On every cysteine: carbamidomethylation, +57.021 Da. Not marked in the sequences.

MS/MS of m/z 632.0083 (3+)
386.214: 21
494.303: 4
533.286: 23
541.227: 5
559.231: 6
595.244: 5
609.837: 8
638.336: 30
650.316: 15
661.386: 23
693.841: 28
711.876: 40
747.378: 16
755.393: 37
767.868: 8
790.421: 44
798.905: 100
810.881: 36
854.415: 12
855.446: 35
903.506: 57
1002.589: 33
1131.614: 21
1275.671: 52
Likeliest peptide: ALISSFGSEVIEKFPNR (0.99)
Chemical formula: C86H136N22O26
Calculated monoisotopic mass: 1892.9996 Da
Mass error: +1.8 ppm
Share of listed intensity explained: 79%
Bond coverage: 13 of 16
Neutral mass: 1893.003 Da
Residues whose order the peaks leave open: A1-L2, P15-R17
Assigned peaks: y(3) = 386.214 | y(4) = 533.286 | y(10)++ = 609.837 | y(11)++ = 638.336 | y(5) = 661.386 | y(12)++ = 711.876 | y(13)++ = 755.393 | y(6) = 790.421 | y(14)++ = 798.905 | y(15)++ = 855.446 | y(7) = 903.506 | y(8) = 1002.589 | y(9) = 1131.614 | y(11) = 1275.671

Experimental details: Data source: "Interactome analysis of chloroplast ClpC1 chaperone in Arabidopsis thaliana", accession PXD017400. The biological material was derived from Arabidopsis thaliana. Sample conditions: material: rosette leaf, StrepTactin affinity eluate. The proteins were cleaved with trypsin. Tandem mass spectra were obtained on Q Exactive.